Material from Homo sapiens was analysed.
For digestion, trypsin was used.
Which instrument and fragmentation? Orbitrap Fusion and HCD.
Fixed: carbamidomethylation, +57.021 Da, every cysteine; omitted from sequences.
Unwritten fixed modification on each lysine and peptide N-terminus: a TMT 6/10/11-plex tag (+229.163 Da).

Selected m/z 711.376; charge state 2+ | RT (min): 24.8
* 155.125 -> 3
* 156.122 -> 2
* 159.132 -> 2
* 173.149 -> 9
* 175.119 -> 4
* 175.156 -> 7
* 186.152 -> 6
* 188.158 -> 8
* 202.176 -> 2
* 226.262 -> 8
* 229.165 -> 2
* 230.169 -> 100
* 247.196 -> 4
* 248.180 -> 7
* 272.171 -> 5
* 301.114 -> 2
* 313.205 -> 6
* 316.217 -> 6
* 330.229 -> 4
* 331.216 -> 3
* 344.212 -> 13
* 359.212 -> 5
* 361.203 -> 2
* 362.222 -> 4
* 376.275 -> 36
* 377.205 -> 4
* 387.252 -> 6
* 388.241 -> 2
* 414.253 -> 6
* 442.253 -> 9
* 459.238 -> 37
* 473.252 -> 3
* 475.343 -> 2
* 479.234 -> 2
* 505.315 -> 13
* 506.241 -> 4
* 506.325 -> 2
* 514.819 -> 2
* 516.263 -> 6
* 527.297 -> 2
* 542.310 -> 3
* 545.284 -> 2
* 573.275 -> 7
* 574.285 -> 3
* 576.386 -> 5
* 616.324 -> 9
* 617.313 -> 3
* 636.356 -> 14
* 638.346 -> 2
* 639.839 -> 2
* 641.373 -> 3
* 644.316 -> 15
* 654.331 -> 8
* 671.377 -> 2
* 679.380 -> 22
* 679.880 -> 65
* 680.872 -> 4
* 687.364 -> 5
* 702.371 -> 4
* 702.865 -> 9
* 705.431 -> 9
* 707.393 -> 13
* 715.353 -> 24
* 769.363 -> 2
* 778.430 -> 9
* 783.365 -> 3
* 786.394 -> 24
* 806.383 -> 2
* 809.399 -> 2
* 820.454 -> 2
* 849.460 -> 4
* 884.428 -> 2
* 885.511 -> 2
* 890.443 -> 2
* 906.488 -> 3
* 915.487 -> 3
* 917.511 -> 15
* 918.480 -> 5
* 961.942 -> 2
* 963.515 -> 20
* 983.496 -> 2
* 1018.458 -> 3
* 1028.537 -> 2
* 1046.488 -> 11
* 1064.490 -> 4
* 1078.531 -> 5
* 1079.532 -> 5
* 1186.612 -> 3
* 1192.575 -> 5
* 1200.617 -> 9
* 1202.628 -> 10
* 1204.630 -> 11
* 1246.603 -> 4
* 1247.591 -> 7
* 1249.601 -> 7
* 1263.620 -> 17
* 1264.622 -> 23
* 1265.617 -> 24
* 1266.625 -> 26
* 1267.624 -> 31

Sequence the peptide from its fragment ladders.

For precursor m/z 711.376 and charge 2+: neutral mass 1420.737 Da.

y ladder from the C-terminus, baseline water + proton = 19.018:
y1 376.275: +357.257 = K(+229.16)
y2 505.315: +129.040 = E
y3 636.356: +131.041 = M
y4 707.393: +71.037 = A
y5 778.430: +71.037 = A
y6 849.460: +71.030 = A
y7 906.488: +57.028 = G
y8 963.515: +57.027 = G
y9 1078.531: +115.016 = maybe D
Remaining mass between the last y ion and MH+: 343.21 = N with the terminal +229.16

b series, read from the N-terminus, beginning at a proton (1.007):
b1 344.212: +343.205 = N with the terminal +229.16
b2 459.238: +115.026 = maybe D
b3 516.263: +57.025 = G
b4 573.275: +57.012 = G
b5 644.316: +71.041 = A
b6 715.353: +71.037 = A
b7 786.394: +71.041 = A
b9 1046.488: +260.094 = a mass that would fit E + M
Between the last b ion and the whole peptide (MH+ - H2O): 357.25 = K(+229.16)

Sequence with mass gaps: N[gap 115.026]GGAAAMEK.

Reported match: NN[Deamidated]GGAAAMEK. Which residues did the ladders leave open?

Gap 115.026 -> N[Deamidated] (115.027)
Total: 1420.739 Da calculated, 1420.737 Da from the precursor.

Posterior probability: 99%
Fragment annotation:
376.275  y1 +K
505.315  y2 +E
636.356  y3 +M
707.393  y4 +A
778.430  y5 +A
849.460  y6 +A
906.488  y7 +G
963.515  y8 +G
1078.531  y9 +N[Deamidated]
344.212  b1 +N
459.238  b2 +N[Deamidated]
516.263  b3 +G
573.275  b4 +G
644.316  b5 +A
715.353  b6 +A
786.394  b7 +A
1046.488  b9 +ME
473.252  y8-H2O++
769.363  b7-NH3
316.217  a1
545.284  a4
616.324  a5
687.364  a6
702.371  parent-H2O++
702.865  parent-NH3++
301.114  internal N[Deamidated]GGA
230.169  cleaved tag
1079.532  y9 13C